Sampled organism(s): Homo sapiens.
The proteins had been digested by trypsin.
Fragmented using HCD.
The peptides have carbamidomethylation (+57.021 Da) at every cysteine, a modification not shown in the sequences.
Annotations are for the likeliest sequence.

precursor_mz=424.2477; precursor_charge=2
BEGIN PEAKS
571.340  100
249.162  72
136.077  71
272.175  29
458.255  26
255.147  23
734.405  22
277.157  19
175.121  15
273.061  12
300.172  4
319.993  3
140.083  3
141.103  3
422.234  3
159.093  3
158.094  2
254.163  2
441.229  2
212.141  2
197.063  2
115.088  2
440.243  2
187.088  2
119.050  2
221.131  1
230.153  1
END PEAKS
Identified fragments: 136.08 -> immonium Y | 158.09 -> y1-NH3+ | 159.09 -> immonium W | 175.12 -> y1+ | 249.16 -> a2+ | 254.16 -> y2-H2O+ | 255.15 -> y2-NH3+ | 272.18 -> y2+ | 277.16 -> b2+ | 300.17 -> int. LW | 440.24 -> y3-H2O+ | 441.23 -> y3-NH3+ | 458.26 -> y3+ | 571.34 -> y4+ | 734.41 -> y5+
Best match: LYLWPR
P(correct): 0.99
Mods: none | Theoretical neutral mass: 846.4752 Da | Explained intensity: 92% | Bonds covered: 5 of 5 | Protein: DNA repair endonuclease XPF (ERCC4, Q92889) | Protein's organism: Homo sapiens | Observed mass: 846.481 Da